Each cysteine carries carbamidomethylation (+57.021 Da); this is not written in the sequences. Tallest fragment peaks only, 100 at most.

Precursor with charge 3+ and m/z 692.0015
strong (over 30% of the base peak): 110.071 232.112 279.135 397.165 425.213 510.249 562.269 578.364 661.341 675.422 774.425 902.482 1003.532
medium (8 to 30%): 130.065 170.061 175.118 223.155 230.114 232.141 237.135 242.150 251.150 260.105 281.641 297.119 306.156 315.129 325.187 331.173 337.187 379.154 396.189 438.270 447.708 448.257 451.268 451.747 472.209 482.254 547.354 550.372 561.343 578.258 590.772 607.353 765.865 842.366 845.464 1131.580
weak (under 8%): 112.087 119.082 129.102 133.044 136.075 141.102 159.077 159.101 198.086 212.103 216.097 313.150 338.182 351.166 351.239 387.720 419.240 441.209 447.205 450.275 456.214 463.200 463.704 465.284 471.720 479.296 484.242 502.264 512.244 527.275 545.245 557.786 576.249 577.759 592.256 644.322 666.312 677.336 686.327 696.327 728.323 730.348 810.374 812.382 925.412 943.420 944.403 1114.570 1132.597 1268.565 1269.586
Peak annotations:
| m/z | ion |
|---|---|
| 110.07 | imm H |
| 112.09 | imm R-NH3 |
| 133.04 | a1 |
| 136.08 | imm Y |
| 159.08 | int(TG) |
| 175.12 | y1 |
| 198.09 | int(NT-H2O) |
| 212.10 | int(TQ-H2O) |
| 216.10 | int(NT) |
| 223.16 | int(HI-CO) |
| 230.11 | int(TQ) |
| 232.11 | a2 |
| 237.14 | int(VH) |
| 242.15 | int(GAL) |
| 251.15 | int(HI) |
| 260.11 | b2 |
| 281.64 | y4^2+ |
| 331.17 | y5^2+ |
| 338.18 | y2 |
| 379.15 | b3-H2O |
| 387.72 | y6^2+ |
| 397.17 | b3 |
| 425.21 | y3 |
| 451.75 | y8^2+ |
| 463.20 | b7-H2O^2+ |
| 472.21 | b7^2+ |
| 482.25 | a4 |
| 502.26 | y9^2+ |
| 510.25 | b4 |
| 545.25 | y4-NH3 |
| 557.79 | y10-NH3^2+ |
| 562.27 | y4 |
| 577.76 | b9-H2O^2+ |
| 578.26 | b9-NH3^2+ |
| 644.32 | y5-NH3 |
| 661.34 | y5 |
| 686.33 | p-NH3^3+ |
| 728.32 | b5 |
| 774.43 | y6 |
| 842.37 | b6 |
| 845.46 | y7 |
| 902.48 | y8 |
| 925.41 | b7-H2O |
| 943.42 | b7 |
| 1003.53 | y9 |
| 1114.57 | y10-NH3 |
| 1131.58 | y10 |
Proposed sequence: CVHIW[Dioxidation]NTQTGALVHSYR
Confidence: 0.85
Also possible: -
PTMs: dioxidation on W5; Calculated monoisotopic mass: 2072.9850 Da; Precursor error: -1.1 ppm; Share of listed intensity explained: 62%; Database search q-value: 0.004; Precursor neutral mass: 2072.983 Da

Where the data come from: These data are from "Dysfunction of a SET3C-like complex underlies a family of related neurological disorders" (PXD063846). Species: Mus musculus. Conditions of this sample: strain: Flp-In T-REx 293; material: cells; genotype: TBLR1 knockout; treatment: bait: wild-type TBLR1-mCherry. Protease for the digest: trypsin. The fragmentation method was HCD.